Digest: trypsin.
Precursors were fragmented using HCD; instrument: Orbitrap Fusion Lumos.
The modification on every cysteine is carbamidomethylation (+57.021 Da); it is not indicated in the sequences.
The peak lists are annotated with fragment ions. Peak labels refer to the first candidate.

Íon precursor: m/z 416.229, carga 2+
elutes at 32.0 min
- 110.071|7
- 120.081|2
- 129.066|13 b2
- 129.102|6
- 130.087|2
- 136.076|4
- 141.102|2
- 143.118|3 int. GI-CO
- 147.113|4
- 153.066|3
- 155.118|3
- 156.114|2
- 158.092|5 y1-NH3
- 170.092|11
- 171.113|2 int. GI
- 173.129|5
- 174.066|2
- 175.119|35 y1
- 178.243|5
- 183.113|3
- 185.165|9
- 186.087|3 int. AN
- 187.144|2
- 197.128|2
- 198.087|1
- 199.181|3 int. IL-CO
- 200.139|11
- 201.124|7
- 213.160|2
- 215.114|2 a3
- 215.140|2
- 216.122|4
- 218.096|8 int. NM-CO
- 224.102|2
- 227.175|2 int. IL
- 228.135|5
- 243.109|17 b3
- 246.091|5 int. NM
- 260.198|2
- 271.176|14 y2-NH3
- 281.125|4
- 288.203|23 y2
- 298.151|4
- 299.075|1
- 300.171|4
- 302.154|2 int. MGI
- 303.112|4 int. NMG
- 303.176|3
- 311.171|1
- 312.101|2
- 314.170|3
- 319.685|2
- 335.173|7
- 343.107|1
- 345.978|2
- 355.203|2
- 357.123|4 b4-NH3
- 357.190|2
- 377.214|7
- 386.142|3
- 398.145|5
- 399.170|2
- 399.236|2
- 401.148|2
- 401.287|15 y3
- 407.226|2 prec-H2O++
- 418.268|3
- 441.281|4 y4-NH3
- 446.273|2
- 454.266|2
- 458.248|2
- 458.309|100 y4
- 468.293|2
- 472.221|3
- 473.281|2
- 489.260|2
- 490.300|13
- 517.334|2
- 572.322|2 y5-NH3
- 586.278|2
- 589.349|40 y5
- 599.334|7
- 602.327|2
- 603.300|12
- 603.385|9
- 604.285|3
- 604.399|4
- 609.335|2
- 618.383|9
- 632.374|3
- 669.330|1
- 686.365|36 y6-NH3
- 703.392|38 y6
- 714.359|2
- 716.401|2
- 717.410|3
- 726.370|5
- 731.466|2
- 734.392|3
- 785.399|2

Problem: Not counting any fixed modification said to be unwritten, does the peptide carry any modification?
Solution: Negative.

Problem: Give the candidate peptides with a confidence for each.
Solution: GANMGILR - 99%

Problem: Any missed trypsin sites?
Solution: Zero.

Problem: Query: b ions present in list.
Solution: b2 and b3.